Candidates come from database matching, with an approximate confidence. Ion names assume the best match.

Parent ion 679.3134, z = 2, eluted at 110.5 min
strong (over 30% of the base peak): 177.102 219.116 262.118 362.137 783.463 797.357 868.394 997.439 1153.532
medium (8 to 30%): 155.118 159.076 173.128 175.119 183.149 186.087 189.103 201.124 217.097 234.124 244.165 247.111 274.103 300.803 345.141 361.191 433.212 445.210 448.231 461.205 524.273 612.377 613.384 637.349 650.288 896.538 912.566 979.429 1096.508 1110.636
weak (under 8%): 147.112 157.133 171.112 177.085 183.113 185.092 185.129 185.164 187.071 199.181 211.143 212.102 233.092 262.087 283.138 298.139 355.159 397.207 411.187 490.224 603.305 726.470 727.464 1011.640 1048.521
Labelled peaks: [(175.12, "y1"), (448.23, "y3"), (650.29, "y5"), (797.36, "y6"), (868.39, "y7"), (997.44, "y8"), (1096.51, "y9"), (1153.53, "y10"), (262.12, "b2"), (361.19, "b3"), (490.22, "b4"), (979.43, "y8-H2O"), (177.10, "a1"), (234.12, "a2")]
Possible sequences:
1. [Carbamidomethyl]-FGVEAFSDC[Carbamidomethyl]LR 0.85
2. other 0.15
PTMs: carbamidomethylation on the N-terminus and carbamidomethylation on C9; Mass error: -0.7 ppm; Intensity explained: 42%; Bond coverage: 8 of 10; Taxon: Rattus norvegicus

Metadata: Sample organism: Rattus norvegicus. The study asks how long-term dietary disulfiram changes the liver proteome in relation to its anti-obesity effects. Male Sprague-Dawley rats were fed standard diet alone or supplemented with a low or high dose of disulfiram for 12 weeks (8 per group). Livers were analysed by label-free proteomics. Sample details: strain: Sprague-Dawley; material: liver; treatment: none (standard diet alone); dose: 0 mg/kg body weight; medium: standard diet; time: 12 weeks. Digestion of the proteins employed trypsin. Instrument and fragmentation method: Q Exactive, HCD.